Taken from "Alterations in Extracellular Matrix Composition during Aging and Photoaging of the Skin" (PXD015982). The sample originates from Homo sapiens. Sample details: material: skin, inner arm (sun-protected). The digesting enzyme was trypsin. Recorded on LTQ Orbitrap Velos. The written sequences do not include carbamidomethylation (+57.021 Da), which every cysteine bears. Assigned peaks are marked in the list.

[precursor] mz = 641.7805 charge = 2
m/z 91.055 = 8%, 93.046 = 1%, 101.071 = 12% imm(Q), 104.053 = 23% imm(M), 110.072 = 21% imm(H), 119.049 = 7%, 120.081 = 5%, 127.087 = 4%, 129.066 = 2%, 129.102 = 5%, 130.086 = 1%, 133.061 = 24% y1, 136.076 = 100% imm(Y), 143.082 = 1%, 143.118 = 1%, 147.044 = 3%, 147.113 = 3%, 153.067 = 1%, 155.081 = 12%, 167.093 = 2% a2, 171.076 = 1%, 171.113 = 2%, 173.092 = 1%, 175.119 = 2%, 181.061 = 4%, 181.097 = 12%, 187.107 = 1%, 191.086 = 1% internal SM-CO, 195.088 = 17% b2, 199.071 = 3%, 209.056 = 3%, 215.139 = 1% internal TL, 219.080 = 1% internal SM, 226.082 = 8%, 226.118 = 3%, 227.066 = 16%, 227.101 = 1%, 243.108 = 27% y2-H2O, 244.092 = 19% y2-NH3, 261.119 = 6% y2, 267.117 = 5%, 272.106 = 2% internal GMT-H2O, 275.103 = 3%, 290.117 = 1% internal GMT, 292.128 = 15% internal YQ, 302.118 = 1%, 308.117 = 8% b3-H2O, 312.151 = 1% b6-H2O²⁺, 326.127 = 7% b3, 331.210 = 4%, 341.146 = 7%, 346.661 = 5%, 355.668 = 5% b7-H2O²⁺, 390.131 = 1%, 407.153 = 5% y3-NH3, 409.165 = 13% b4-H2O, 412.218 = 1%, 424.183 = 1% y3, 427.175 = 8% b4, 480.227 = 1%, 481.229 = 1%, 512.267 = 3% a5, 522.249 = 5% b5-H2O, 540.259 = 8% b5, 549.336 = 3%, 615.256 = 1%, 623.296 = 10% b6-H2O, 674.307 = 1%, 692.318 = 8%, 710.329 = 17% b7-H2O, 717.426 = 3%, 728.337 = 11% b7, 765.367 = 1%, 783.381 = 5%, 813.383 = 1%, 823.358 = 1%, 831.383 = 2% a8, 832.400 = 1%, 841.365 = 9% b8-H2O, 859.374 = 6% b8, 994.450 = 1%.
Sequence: HGMTLTSMYQN
Certainty: 0.99
Other possibilities: none close
Precursor mass error: -1.4 ppm
Backbone bonds with an ion: 8 of 10
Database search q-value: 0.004
Organism: Homo sapiens
Neutral mass: 1281.546 Da
Termini: one end was not made by the enzyme
Order not shown by the fragments: H1-G2, T6-S7